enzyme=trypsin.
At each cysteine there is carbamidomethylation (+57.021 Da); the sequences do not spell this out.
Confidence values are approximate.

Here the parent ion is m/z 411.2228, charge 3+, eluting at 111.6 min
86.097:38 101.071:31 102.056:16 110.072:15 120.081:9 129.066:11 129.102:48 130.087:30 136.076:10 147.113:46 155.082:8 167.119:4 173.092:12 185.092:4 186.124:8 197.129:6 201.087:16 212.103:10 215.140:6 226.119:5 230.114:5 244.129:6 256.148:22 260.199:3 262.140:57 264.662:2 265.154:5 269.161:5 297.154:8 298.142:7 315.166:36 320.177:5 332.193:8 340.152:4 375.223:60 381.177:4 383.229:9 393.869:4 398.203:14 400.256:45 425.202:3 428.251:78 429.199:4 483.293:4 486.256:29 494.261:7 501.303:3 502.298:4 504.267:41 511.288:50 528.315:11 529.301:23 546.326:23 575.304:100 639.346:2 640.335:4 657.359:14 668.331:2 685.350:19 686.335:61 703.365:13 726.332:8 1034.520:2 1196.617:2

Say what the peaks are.
147.113 y1 +K | 262.140 y2 +D | 375.223 y3 +L | 504.267 y4 +E | 575.304 y5 +A | 703.365 y6 +Q | 186.124 b2 +KG | 315.166 b3 +E | 428.251 b4 +I | 529.301 b5 +T | 265.154 b5++ | 657.359 b6 +Q | 129.102 y1-H2O | 130.087 y1-NH3 | 244.129 y2-H2O | 486.256 y4-H2O | 685.350 y6-H2O | 686.335 y6-NH3 | 297.154 b3-H2O | 298.142 b3-NH3 | 511.288 b5-H2O | 256.148 b5-H2O++ | 639.346 b6-H2O | 640.335 b6-NH3 | 320.177 b6-H2O++ | 400.256 a4 | 501.303 a5 | 173.092 AE-CO internal | 197.129 IT-H2O internal | 201.087 AE internal | 212.103 TQ-H2O internal | 215.140 IT internal | 230.114 TQ internal | 429.199 AELD internal | 86.097 imm. L/I | 101.071 imm. Q | 102.056 imm. E

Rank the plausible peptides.
KGEITQAELDK (0.99)